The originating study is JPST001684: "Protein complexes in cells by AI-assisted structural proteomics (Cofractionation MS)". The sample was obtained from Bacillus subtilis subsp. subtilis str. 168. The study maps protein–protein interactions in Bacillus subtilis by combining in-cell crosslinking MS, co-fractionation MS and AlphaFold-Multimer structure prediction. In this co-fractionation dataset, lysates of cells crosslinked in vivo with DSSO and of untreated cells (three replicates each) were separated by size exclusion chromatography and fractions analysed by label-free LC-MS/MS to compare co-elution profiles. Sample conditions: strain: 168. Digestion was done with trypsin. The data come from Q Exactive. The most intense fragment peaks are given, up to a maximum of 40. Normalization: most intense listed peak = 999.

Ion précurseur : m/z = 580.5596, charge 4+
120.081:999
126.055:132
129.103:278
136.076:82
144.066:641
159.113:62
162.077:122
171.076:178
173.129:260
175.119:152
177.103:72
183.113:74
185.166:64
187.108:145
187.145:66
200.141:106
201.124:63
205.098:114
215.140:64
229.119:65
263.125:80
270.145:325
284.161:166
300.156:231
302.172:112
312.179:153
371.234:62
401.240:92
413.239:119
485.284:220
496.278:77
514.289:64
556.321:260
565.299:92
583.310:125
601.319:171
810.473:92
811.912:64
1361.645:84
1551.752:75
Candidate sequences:
* FGAGNILLKPASEGTGVIAGGPVR, carrying a calcium ion in place of two protons (+37.947 Da) at an undetermined site, probability 40%
Measured neutral mass: 2318.209 Da
Fragment ions: 175.119 y1 | 485.284 y5 | 556.321 y6 | 205.098 b2 | 1551.752 b16 | 177.103 a2 | 120.081 immonium F